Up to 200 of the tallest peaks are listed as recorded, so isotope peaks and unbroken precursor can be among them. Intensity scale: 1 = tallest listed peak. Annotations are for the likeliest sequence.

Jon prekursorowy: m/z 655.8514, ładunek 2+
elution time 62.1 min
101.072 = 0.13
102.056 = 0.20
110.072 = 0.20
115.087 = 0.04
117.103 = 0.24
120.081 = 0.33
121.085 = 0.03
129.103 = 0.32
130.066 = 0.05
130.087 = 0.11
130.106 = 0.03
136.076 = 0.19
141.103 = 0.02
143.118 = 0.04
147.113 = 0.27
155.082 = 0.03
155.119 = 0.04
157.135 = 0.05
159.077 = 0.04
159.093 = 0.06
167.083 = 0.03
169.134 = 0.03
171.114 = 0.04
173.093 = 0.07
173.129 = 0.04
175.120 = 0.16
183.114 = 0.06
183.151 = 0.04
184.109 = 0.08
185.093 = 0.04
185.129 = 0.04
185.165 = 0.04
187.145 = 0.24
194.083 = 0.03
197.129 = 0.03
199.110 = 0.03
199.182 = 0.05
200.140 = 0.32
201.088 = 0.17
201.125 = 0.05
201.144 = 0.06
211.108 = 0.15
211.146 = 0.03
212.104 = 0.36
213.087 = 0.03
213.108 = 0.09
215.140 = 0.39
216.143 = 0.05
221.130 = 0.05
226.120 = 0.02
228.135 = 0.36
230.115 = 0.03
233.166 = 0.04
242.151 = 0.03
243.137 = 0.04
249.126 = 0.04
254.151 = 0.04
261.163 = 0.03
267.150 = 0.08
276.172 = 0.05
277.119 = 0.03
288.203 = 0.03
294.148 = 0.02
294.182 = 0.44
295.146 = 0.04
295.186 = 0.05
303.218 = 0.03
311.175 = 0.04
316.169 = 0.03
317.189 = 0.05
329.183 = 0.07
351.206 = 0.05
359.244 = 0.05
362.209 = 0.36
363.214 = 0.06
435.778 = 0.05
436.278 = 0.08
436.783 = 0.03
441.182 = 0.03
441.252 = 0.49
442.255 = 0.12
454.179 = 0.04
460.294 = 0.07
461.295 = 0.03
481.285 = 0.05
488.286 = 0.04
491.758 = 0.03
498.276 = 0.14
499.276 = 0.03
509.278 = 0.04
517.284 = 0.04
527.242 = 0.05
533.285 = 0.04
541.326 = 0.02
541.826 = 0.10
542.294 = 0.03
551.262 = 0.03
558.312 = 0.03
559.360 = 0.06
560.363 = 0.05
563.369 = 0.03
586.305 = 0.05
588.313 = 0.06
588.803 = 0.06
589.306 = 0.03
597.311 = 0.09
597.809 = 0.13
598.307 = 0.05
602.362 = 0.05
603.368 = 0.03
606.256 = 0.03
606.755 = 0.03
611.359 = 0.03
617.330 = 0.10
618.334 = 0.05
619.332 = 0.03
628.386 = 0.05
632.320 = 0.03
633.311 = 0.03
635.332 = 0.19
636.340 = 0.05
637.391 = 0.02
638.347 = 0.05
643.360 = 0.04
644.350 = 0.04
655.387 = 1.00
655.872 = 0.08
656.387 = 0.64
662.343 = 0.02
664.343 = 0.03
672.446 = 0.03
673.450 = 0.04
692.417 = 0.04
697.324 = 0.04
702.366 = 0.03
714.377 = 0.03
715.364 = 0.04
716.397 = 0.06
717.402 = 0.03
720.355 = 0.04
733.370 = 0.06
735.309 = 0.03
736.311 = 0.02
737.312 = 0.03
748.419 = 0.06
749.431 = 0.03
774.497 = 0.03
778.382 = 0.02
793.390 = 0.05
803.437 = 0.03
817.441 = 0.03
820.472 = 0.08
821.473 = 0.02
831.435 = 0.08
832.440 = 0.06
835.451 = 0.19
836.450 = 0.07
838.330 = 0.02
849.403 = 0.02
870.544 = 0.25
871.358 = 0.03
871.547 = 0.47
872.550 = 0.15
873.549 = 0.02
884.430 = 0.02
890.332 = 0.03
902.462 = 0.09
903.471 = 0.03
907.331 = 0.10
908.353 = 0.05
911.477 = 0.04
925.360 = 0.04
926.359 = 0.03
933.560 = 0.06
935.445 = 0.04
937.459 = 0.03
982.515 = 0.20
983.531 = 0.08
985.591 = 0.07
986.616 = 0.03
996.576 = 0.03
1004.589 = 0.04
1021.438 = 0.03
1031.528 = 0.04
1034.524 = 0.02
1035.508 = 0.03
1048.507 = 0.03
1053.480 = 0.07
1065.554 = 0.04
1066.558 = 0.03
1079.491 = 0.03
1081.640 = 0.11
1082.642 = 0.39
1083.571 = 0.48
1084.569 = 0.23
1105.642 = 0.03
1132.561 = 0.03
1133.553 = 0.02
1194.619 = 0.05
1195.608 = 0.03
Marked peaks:
| m/z | ion |
|---|---|
| 147.113 | y1 +K |
| 294.182 | y2 +F |
| 351.206 | y3 +G |
| 498.276 | y4 +F |
| 635.332 | y5 +H |
| 748.419 | y6 +I |
| 835.451 | y7 +S |
| 982.515 | y8 +F |
| 491.758 | y8(2+) |
| 1083.571 | y9 +T |
| 542.294 | y9(2+) |
| 228.135 | b2 +VQ |
| 329.183 | b3 +T |
| 129.103 | y1-H2O |
| 130.087 | y1-NH3 |
| 276.172 | y2-H2O |
| 817.441 | y7-H2O |
| 1065.554 | y9-H2O |
| 533.285 | y9-H2O(2+) |
| 597.311 | y10-H2O(2+) |
| 597.809 | y10-NH3(2+) |
| 211.108 | b2-NH3 |
| 311.175 | b3-H2O |
| 200.140 | a2 |
| 101.072 | immonium Q |
| 110.072 | immonium H |
| 120.081 | immonium F |
| 121.085 | immonium F+i |
| 130.106 | y1-H2O+i |
| 201.144 | a2+i |
| 295.186 | y2+i |
| 499.276 | y4+i |
| 598.307 | y10-NH3(2+)+i |
| 636.340 | y5+i |
| 836.450 | y7+i |
| 1066.558 | y9-H2O+i |
| 1084.569 | y9+i |
Proposed peptides:
- VQTFSIHFGFK: 0.99
PTMs: none; Monoisotopic mass: 1309.6819 Da; Backbone bonds with an ion: 9 of 10; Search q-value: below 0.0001; Precursor neutral mass: 1309.688 Da; Order not fixed by the main ion series: V1-Q2

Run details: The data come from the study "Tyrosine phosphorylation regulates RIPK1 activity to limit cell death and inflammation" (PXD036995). This one is from Homo sapiens. The study asks how tyrosine phosphorylation of RIPK1 regulates TNF-induced cell death and inflammation. For the proteomics part, Flag-tagged human RIPK1 was overexpressed in HEK293T cells and immunoprecipitated to identify associated proteins, including candidate kinases, by LC-MS/MS of excised gel bands. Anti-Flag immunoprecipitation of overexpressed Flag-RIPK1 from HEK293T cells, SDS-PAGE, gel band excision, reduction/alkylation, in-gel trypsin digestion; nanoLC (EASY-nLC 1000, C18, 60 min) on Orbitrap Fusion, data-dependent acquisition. Experimental condition: strain: HEK293T; material: cells; genotype: overexpression of Flag-tagged human RIPK1; treatment: anti-Flag pull-down of Flag-RIPK1; extract: anti-Flag immunoprecipitate, in-gel tryptic digest. Protease for the digest: trypsin. The instrument in this experiment was Orbitrap Fusion; ions were fragmented by HCD.